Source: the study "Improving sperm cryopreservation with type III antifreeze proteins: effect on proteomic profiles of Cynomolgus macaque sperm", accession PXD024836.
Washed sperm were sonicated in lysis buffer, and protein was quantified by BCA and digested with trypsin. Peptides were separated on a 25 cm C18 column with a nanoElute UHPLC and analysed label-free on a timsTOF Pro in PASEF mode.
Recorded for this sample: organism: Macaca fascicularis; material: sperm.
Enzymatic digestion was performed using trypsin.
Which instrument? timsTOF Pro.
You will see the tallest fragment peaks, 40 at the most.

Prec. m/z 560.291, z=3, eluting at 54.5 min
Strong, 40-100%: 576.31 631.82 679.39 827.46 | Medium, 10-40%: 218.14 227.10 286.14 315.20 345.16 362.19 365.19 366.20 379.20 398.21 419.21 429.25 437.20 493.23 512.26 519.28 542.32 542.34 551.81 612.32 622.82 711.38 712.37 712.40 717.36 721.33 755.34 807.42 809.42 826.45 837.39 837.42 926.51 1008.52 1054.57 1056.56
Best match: DGLLEPEVFHLNPAK - near certain, 99%
Monoisotopic mass: 1677.8726 Da
Explained intensity: 45%
Cleavages seen: 8 of 14
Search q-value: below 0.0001
Order not fixed by the main ion series: D1-L3, L4-E5, E7-V8, P13-K15
Peak assignments: y_3+ +PAK at 315.20, y_4+ +N at 429.25, y_5+ +L at 542.32, y_6+ +H at 679.39, y_7+ +F at 826.45, y_9+ +EV at 1054.57, y_10++ +P at 576.31, b_3+ +DGL at 286.14, y_7-NH3+ at 809.42, y_11-H2O++ at 631.82, internal FHL at 398.21, internal FHLN at 512.26